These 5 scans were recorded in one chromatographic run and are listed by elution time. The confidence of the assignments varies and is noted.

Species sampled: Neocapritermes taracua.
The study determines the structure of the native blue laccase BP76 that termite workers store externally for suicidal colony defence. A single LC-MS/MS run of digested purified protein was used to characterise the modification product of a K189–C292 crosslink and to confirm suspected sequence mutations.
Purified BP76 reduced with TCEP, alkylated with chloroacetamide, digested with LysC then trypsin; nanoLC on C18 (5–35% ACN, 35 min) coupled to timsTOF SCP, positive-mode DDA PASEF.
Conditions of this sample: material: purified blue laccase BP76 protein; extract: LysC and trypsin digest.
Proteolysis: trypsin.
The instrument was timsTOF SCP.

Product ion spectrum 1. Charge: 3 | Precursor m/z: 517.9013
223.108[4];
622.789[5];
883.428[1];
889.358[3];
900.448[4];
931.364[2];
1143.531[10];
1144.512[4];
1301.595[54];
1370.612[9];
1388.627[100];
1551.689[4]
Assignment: YSGTNEERN[Deamidated]EVPR
Reliability: likely
Peak assignments:
223.108[4] a2+;
622.789[5] y10++;
883.428[1] y7-NH3+;
889.358[3] ?;
900.448[4] y7+;
931.364[2] ?;
1143.531[10] y9+;
1144.512[4] ?;
1301.595[54] y11+;
1370.612[9] y12-H2O+;
1388.627[100] y12+;
1551.689[4] precursor+

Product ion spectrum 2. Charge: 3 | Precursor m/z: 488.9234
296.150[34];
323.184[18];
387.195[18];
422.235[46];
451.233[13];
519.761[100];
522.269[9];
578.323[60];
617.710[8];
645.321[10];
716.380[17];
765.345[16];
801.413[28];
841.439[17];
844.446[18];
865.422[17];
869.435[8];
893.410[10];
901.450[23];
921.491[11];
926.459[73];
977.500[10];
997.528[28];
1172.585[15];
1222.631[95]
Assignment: ELAIHWHGVFQK
Reliability: very likely
PTMs: none | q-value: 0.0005 | Protein match: Laccase BP76 (A0A0S3AND7)
Peak assignments:
296.150[34] ?;
323.184[18] ?;
387.195[18] ?;
422.235[46] y3+;
451.233[13] y7++;
519.761[100] y8++;
522.269[9] b9++;
578.323[60] y5+;
617.710[8] ?;
645.321[10] ?;
716.380[17] ?;
765.345[16] ?;
801.413[28] ?;
841.439[17] ?;
844.446[18] ?;
865.422[17] ?;
869.435[8] b7-H2O+;
893.410[10] ?;
901.450[23] y7+;
921.491[11] ?;
926.459[73] b8-H2O+;
977.500[10] ?;
997.528[28] ?;
1172.585[15] b10-H2O+;
1222.631[95] y10+

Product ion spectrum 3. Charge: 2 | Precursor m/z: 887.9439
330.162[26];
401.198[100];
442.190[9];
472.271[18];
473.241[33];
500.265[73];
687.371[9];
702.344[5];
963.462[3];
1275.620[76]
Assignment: unassigned

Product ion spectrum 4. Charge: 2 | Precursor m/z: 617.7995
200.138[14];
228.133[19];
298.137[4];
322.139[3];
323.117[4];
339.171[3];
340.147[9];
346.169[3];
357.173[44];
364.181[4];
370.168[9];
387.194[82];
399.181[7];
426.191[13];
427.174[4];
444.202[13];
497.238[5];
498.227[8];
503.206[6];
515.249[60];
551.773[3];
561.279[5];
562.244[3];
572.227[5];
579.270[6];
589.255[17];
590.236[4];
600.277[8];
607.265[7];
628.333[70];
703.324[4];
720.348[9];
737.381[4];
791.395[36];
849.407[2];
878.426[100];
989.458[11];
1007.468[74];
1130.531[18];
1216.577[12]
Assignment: NLESYLQPDR
Reliability: near certain
PTMs: none | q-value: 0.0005 | Protein match: Laccase BP76 (A0A0S3AND7)
Peak assignments:
200.138[14] a2+;
228.133[19] b2+;
298.137[4] ?;
322.139[3] ?;
323.117[4] ?;
339.171[3] ?;
340.147[9] b3-NH3+;
346.169[3] int. SYL-H2O;
357.173[44] b3+;
364.181[4] int. SYL;
370.168[9] y3-NH3+;
387.194[82] y3+;
399.181[7] ?;
426.191[13] b4-H2O+;
427.174[4] b4-NH3+;
444.202[13] b4+;
497.238[5] y4-H2O+;
498.227[8] y4-NH3+;
503.206[6] ?;
515.249[60] y4+;
551.773[3] y9-H2O++;
561.279[5] ?;
562.244[3] ?;
572.227[5] ?;
579.270[6] a5+;
589.255[17] b5-H2O+;
590.236[4] b5-NH3+;
600.277[8] ?;
607.265[7] b5+;
628.333[70] y5+;
703.324[4] b6-NH3+;
720.348[9] b6+;
737.381[4] ?;
791.395[36] y6+;
849.407[2] ?;
878.426[100] y7+;
989.458[11] y8-H2O+;
1007.468[74] y8+;
1130.531[18] ?;
1216.577[12] ?

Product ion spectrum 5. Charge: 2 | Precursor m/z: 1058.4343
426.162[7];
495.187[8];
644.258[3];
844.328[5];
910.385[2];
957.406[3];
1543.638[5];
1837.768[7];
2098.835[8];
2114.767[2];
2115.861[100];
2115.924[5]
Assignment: YDFFANNEGTLYWHSHD
Reliability: very likely
PTMs: none | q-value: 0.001 | Protein match: Laccase BP76 (A0A0S3AND7)
Peak assignments:
426.162[7] b3+;
495.187[8] y4+;
644.258[3] b5+;
844.328[5] y6+;
910.385[2] y15-H2O++;
957.406[3] y7+;
1543.638[5] y13+;
1837.768[7] y15+;
2098.835[8] ?;
2114.767[2] ?;
2115.861[100] precursor+;
2115.924[5] ?